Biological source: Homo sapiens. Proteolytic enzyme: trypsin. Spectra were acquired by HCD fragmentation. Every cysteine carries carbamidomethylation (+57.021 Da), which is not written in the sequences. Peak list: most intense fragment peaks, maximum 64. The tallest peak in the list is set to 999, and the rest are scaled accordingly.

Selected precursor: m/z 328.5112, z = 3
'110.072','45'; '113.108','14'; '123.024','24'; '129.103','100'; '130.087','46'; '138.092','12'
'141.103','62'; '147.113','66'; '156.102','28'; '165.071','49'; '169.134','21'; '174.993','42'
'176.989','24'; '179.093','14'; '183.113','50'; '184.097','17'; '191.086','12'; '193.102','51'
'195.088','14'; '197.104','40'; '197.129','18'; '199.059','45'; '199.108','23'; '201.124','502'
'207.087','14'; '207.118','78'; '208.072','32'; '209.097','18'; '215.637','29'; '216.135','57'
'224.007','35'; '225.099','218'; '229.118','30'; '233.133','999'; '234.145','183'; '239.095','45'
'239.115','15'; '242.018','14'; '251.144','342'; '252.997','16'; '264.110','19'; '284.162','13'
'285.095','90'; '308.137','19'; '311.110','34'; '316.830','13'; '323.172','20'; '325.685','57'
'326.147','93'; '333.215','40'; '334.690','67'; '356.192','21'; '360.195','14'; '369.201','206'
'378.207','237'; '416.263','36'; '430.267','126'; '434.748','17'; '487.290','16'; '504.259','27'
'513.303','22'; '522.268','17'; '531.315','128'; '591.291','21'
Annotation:
mz,ion
110.072,immonium H
129.103,y1-H2O+
130.087,y1-NH3+
147.113,y1+
201.124,a2+
215.637,y4++
216.135,y2-H2O+
229.118,b2+
234.145,y2+
284.162,int PVS
308.137,int SHT-H2O
325.685,y6-H2O++
326.147,int SHT
333.215,y3+
334.690,y6++
369.201,y7-H2O++
378.207,y7++
430.267,y4+
434.748,y8++
513.303,y5-H2O+
531.315,y5+
Peptide: N(deam)LSHTPVSK (confidence 99%)
Precursor error: +3.5 ppm
Explained intensity: 43%
Protein: Carbohydrate sulfotransferase 10 (CHST10, O43529)
Location: 99-107
Taxon: Homo sapiens
Stretches of unproven order: none